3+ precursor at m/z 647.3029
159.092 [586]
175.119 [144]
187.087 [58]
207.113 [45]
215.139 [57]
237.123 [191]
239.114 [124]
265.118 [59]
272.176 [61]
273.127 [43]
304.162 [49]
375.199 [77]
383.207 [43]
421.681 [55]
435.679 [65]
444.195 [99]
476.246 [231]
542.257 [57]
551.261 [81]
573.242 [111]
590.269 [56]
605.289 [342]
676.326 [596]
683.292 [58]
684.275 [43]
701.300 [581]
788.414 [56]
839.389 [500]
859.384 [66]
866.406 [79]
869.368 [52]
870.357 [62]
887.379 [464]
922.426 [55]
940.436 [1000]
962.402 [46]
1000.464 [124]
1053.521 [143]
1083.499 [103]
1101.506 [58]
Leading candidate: THGNYQWITYAETAER, secure, 99%
Modifications: none; Chemical formula: C86H122N24O28; Explained intensity: 92%; Backbone bonds with an ion: 12 of 15; Neutral mass: 1938.887 Da; Order taken from the database: T1-H2, G3-Y5
Assigned peaks:
m/z 159.09: immonium W
m/z 175.12: y1
m/z 215.14: internal IT
m/z 237.12: internal TY-CO
m/z 239.11: b2
m/z 265.12: internal TY
m/z 304.16: y2
m/z 375.20: y3
m/z 435.68: b7-NH3²⁺
m/z 444.20: b7²⁺
m/z 476.25: y4
m/z 542.26: b9-H2O²⁺
m/z 551.26: b9²⁺
m/z 573.24: b5
m/z 605.29: y5
m/z 676.33: y6
m/z 683.29: b6-H2O
m/z 684.28: b6-NH3
m/z 701.30: b6
m/z 839.39: y7
m/z 859.38: a7
m/z 869.37: b7-H2O
m/z 870.36: b7-NH3
m/z 887.38: b7
m/z 922.43: y8-H2O
m/z 940.44: y8
m/z 1000.46: b8
m/z 1053.52: y9
m/z 1083.50: b9-H2O
m/z 1101.51: b9

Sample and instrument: Digestion: trypsin. Recorded with HCD fragmentation (instrument: Q Exactive HF).